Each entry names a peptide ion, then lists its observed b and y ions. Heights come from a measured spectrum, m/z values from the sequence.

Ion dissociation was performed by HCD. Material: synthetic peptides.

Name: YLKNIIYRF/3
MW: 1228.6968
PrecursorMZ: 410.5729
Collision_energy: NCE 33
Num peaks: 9
166.0863 839 y1
277.1547 80 b2
322.1874 100 y2
485.2507 999 y3
519.2925 270 b4
598.3348 330 y4
632.3766 120 b5
711.4188 90 y5
825.4617 180 y6

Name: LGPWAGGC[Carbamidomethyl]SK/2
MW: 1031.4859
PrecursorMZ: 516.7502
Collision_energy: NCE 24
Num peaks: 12
171.1128 20 b2
268.1656 10 b3
431.6974 999 y8++
451.1969 20 y4
454.2449 20 b4
460.2082 150 y9++
508.2184 200 y5
525.2820 70 b5
579.2555 160 y6
765.3348 60 y7
862.3876 50 y8
919.4091 70 y9

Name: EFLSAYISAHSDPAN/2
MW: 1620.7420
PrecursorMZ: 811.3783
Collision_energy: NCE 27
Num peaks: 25
133.0608 230 y1
204.0979 50 y2
277.1183 999 b2
301.1506 569 y3
390.2024 220 b3
416.1776 30 y4
477.2344 110 b4
548.2715 110 b5
640.2686 220 y6
661.3066 20 b12++
673.3228 30 y13++
709.8329 30 b13++
711.3057 320 y7
745.3515 30 b14++
798.3376 719 y8
824.4189 60 b7
911.4218 619 y9
1074.4851 739 y10
1119.5470 40 b10
1145.5222 370 y11
1206.5790 20 b11
1232.5542 669 y12
1321.6060 360 b12
1345.6383 170 y13
1489.6958 70 b14

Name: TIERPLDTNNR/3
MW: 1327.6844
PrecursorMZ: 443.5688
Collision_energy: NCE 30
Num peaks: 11
175.1190 30 y1
215.1390 40 b2
403.2048 20 y3
415.2118 30 y7++
493.2623 130 y8++
504.2525 140 y4
557.7836 999 y9++
614.3256 250 y10++
619.2794 50 y5
825.4465 10 b7
829.4163 120 y7

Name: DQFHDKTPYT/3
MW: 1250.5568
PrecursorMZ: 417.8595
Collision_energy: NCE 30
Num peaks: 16
120.0655 999 y1
244.0928 280 b2
283.1288 90 y2
380.1816 100 y3
391.1612 20 b3
431.2087 420 y7++
436.6985 80 b7++
481.2293 20 y4
485.2249 70 b8++
504.7429 90 y8++
528.2201 50 b4
643.2471 70 b5
724.3512 60 y6
771.3420 50 b6
861.4101 20 y7
872.3897 40 b7

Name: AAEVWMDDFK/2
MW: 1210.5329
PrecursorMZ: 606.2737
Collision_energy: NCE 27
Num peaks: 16
143.0815 370 b2
147.1128 30 y1
272.1241 500 b3
294.1812 100 y2
371.1925 140 b4
409.2082 50 y3
421.1811 90 y6++
470.7153 30 y7++
524.2351 160 y4
557.2719 40 b5
570.7551 20 y9++
655.2756 340 y5
841.3549 999 y6
940.4233 440 y7
1069.4659 250 y8
1140.5031 30 y9

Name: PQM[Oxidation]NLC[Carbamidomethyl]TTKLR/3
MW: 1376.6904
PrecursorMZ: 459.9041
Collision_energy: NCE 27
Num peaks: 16
175.1190 214 y1
226.1186 428 b2
259.1765 143 y4++
288.2030 214 y2
309.7003 143 y5++
373.1540 71 b3
389.7156 214 y6++
416.2980 285 y3
446.2577 143 y7++
487.1969 642 b4
503.2791 214 y8++
517.3456 571 y4
576.7968 856 y9++
618.3933 999 y5
640.8261 500 y10++
778.4240 428 y6

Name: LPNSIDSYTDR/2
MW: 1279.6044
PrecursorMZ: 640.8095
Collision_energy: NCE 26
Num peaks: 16
175.1190 40 y1
211.1441 70 b2
325.1870 40 b3
391.1936 20 y3
412.2191 60 b4
525.3031 30 b5
535.7411 20 y9++
554.2569 20 y4
584.2675 999 y10++
640.3301 50 b6
756.3159 230 y6
869.4000 80 y7
956.4319 120 y8
1070.4749 180 y9
1106.5000 20 b10
1167.5277 40 y10

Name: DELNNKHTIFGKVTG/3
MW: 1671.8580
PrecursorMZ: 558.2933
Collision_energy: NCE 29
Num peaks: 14
177.0870 726 y2
245.0768 999 b2
358.1609 182 b3
426.2039 272 b7++
461.2718 182 y5
476.7278 545 b8++
533.2698 454 b9++
601.3380 91 y11++
608.3402 726 y6
658.3595 454 y12++
699.3622 363 b12++
714.9016 636 y13++
721.4243 182 y7
748.8964 454 b13++